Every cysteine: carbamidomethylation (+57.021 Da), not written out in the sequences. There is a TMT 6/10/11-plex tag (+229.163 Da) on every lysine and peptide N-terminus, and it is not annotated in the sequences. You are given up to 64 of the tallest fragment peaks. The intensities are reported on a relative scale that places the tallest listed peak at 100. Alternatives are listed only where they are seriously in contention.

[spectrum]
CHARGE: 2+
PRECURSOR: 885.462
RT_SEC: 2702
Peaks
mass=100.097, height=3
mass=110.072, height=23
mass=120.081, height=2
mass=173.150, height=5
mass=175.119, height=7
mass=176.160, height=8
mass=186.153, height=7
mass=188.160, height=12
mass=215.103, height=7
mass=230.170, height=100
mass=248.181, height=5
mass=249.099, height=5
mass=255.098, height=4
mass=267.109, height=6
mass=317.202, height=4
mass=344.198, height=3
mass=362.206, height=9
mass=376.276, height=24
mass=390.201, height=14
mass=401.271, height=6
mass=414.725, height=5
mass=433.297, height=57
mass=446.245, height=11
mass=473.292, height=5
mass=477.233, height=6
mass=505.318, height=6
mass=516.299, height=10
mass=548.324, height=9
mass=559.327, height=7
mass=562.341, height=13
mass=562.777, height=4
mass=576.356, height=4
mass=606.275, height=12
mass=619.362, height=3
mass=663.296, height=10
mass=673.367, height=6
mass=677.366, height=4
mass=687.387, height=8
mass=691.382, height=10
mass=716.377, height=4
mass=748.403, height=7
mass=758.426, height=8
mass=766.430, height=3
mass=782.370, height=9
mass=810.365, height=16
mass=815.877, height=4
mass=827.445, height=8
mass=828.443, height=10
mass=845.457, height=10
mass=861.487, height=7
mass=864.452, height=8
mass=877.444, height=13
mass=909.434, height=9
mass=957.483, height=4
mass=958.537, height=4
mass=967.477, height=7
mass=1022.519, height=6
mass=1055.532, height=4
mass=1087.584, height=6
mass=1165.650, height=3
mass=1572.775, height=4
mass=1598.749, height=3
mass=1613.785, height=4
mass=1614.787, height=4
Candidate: CSEGFVLAEDGK
Match probability: 99%
Close rivals: none found
Mods: only the fixed ones | Monoisotopic mass: 1768.9071 Da | Explained intensity: 49% | Backbone bonds with an ion: 11 of 11 | From protein: Matrilin-2 (Matn2, O08746) | Residues: 633-644 | Organism: Mus musculus | Measured neutral mass: 1768.909 Da
Matched peaks:
m/z 376.276: y1
m/z 433.297: y2
m/z 548.324: y3
m/z 677.366: y4
m/z 748.403: y5
m/z 861.487: y6
m/z 390.201: b1
m/z 477.233: b2
m/z 606.275: b3
m/z 663.296: b4
m/z 810.365: b5
m/z 909.434: b6
m/z 1022.519: b7
m/z 362.206: a1
m/z 782.370: a5
m/z 120.081: immonium F
m/z 230.170: whole tag

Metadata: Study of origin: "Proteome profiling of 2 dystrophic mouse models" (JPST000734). The sample analysed here came from Mus musculus. Sample details: strain: C57BL/6 background; material: tibialis anterior muscle; health: mixed: healthy and Duchenne muscular dystrophy models; time: 16 weeks of age; multiplexed genotypes: wild type, mdx, mdx52 (3 mice each); fraction: IEF fraction 28. Digestion protease: trypsin. Spectra were recorded on Q Exactive using HCD fragmentation.